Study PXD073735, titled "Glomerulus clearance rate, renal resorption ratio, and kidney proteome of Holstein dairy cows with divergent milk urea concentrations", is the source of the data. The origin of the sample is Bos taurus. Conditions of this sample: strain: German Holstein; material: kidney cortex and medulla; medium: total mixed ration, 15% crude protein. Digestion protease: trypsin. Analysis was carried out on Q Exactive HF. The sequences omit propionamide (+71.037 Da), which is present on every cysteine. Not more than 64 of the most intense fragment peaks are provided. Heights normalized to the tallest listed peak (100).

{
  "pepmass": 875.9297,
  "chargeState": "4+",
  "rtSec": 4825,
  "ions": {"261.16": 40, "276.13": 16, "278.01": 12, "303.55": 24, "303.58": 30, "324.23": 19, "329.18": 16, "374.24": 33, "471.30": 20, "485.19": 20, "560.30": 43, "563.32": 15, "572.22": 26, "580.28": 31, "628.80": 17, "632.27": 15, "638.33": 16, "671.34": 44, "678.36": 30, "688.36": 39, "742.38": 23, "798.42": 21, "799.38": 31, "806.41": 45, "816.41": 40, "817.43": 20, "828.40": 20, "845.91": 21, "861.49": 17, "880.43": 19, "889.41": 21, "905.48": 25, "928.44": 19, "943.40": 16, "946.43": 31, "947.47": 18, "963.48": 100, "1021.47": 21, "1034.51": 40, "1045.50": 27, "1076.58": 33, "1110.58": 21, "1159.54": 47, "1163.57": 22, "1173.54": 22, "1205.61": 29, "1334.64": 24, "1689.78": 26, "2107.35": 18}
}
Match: DSENKGPAFVNPLILESPEEEELFQQGELNK [99%]
Chemical formula: C154H238N38O55
Theoretical neutral mass: 3499.6995 Da
Error: -2.8 ppm
Protein match: Acyl-coenzyme A thioesterase 9, mitochondrial (ACOT9, Q3SWX2)
Location: 205-235
Ion assignments: 261.16 y2+; 276.13 int(FQ); 324.23 int(PLI); 374.24 y3+; 485.19 int(PEEE); 560.30 y5+; 580.28 b11++; 628.80 b12++; 671.34 y6-NH3+; 688.36 y6+; 798.42 b15++; 799.38 y7-NH3+; 816.41 y7+; 946.43 b9+; 963.48 y8+; 1045.50 b10+; 1076.58 y9+; 1159.54 b11+; 1205.61 y10+; 1334.64 y11+; 1689.78 y14+